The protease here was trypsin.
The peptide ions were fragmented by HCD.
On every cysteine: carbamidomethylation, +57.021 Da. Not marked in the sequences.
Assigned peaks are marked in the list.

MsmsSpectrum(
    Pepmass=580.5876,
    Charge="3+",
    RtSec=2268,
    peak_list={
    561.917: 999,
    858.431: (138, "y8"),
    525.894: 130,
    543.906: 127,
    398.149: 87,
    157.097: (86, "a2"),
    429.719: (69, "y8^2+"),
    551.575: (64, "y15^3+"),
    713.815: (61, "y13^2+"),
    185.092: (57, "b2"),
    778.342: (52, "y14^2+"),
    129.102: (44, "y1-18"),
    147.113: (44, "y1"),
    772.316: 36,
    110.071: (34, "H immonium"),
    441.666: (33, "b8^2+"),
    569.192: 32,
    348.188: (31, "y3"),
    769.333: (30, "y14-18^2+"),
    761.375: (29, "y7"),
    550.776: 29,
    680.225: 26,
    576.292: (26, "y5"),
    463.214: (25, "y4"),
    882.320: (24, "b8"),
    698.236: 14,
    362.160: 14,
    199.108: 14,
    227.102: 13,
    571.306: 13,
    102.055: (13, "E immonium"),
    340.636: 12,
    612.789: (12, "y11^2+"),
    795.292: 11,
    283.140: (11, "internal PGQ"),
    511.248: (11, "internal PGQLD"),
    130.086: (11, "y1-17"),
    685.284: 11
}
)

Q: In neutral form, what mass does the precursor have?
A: Take the m/z, subtract 1.00728, multiply what remains by 3, and you get 1738.741 Da.

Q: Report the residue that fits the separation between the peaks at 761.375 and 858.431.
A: The difference is 97.056, which corresponds to proline (P), residue mass 97.053.

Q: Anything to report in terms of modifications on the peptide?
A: No.

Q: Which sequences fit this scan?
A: SPESDNHDPGQLDNSK 0.99